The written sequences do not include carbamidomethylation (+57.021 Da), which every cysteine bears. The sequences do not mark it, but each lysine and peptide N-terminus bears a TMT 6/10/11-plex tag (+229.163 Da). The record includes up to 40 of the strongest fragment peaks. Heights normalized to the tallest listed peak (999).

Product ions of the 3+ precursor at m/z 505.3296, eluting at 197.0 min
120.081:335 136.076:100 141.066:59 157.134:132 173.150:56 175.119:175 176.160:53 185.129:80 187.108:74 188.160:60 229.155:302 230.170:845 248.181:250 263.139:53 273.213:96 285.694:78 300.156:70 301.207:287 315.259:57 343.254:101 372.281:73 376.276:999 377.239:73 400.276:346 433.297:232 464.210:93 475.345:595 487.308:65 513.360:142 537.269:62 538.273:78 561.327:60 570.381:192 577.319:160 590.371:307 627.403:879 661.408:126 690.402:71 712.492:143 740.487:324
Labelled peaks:
y_1 376.276
y_2 475.345
y_3 590.371
y_4 661.408
b_1 301.207
b_2 400.276
b_3 513.360
b_4 570.381
b_5 627.403
b_6 740.487
a_1 273.213
a_2 372.281
a_6 712.492
int LA-CO 157.134
int LA 185.129
int LAD 300.156
cleaved tag 230.170
ID: AVIGGLLADVK (99%)
Mods: only the fixed ones; Error: +1.6 ppm; Observed mass: 1512.967 Da; Stretches of unproven order: none

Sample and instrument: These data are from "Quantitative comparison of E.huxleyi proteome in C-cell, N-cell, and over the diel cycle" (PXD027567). The sample was obtained from Emiliania huxleyi. Enzyme used for proteolysis: trypsin. Fragmentation was carried out by HCD, with Q Exactive HF as the instrument.